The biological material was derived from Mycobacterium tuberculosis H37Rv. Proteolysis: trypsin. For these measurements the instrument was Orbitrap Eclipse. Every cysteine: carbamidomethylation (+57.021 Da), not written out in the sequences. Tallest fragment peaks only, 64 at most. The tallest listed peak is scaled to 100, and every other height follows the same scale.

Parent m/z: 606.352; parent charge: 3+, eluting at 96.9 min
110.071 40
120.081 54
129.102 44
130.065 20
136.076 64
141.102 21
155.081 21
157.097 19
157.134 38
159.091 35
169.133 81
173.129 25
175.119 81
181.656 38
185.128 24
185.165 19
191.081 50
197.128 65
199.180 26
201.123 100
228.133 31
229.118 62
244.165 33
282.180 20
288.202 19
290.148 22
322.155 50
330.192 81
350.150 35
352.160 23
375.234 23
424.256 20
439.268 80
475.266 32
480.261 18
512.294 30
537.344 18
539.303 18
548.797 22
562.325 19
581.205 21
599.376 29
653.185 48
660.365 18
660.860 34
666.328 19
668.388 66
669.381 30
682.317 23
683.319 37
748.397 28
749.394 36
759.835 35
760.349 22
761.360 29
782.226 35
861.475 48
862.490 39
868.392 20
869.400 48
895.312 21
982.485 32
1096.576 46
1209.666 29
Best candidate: AIPVVQLGTGNVGVHSLR
Certainty: 0.99
Next best: -
Modified residues: none | Elemental formula: C80H137N25O23 | Matched intensity: 24% | Protein's organism: Mycobacterium tuberculosis | Measured neutral mass: 1816.034 Da
Fragment assignments: y1 (175.119), y2 (288.202), y3 (375.234), y4 (512.294), y6 (668.388), y11 (1096.576), y11++ (548.797), y12 (1209.666), b2 (185.128), b3 (282.180), y13-H2O++ (660.365), y13-NH3++ (660.860), b9-NH3 (862.490), a2 (157.134), int PVVQ (424.256), Imm-H (110.071)